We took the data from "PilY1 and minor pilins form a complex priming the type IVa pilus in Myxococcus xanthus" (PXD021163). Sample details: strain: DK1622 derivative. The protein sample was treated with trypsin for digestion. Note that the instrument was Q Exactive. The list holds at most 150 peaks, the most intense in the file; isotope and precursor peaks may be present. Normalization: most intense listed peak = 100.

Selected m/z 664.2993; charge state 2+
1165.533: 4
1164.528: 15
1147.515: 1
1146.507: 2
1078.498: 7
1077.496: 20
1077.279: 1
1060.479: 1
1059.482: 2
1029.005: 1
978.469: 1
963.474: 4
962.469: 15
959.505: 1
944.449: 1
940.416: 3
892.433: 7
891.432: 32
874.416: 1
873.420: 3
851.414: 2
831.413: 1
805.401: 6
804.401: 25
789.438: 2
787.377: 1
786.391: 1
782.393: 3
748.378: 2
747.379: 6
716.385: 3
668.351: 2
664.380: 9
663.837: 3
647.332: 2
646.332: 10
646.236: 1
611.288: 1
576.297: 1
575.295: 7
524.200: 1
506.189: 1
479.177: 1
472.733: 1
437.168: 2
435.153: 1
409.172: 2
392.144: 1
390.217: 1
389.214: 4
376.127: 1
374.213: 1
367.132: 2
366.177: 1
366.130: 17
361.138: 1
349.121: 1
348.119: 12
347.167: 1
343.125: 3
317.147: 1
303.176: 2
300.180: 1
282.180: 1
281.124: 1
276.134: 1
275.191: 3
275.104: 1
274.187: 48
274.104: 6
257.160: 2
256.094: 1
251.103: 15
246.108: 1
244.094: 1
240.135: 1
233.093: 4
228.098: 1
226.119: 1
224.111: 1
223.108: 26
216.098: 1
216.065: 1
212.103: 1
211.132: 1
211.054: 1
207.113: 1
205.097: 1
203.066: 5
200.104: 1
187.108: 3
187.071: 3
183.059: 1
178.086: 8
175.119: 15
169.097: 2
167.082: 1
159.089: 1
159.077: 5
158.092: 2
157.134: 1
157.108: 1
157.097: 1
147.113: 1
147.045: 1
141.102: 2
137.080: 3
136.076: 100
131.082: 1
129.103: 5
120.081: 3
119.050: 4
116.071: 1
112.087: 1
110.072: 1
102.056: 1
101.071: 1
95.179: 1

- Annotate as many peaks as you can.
  y1 175.119
y2 274.187
y3 389.214
y4 575.295
y5 646.332
y6 747.379
y7 804.401
y8 891.432
y9 962.469
y10 1077.496
y11 1164.528
b2 251.103
b3 366.130
b4 437.168
b5 524.200
y1-H2O 157.108
y1-NH3 158.092
y2-NH3 257.160
y7-H2O 786.391
y7-NH3 787.377
y8-H2O 873.420
y9-H2O²⁺ 472.733
y10-H2O 1059.482
b2-H2O 233.093
b3-H2O 348.119
b5-H2O 506.189
a2 223.108
a4 409.172
AS-CO internal 131.082
AS internal 159.077
DA internal 187.071
SD internal 203.066
ASG internal 216.098
SGT-H2O internal 228.098
SGT internal 246.108
SDA-H2O internal 256.094
SDA internal 274.104
ASGT internal 317.147
SDAS internal 361.138
immonium R-NH3 112.087
immonium Y 136.076
immonium W 159.089
immonium Y+i 137.080
a2+i 224.111
y2+i 275.191
b3-H2O+i 349.121
b3+i 367.132
y3+i 390.217
y4+i 576.297
y5+i 647.332
y6+i 748.378
y7+i 805.401
y8-H2O+i 874.416
y8+i 892.433
y9+i 963.474
y10-H2O+i 1060.479
y10+i 1078.498
y11+i 1165.533

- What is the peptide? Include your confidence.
  #1 YSDASGTAWDVR 99%

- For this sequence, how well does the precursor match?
  By calculation the m/z is 664.2993, which means an error of 0.0 ppm.

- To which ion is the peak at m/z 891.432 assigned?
  For m/z 891.432, the assignment is y8: the last 8 residues (SGTAWDVR), charge 1+.

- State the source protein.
  Lipoprotein (MXAN_1426, Q1DCE0), residues 193 to 204.

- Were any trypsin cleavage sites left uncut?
  The peptide contains none.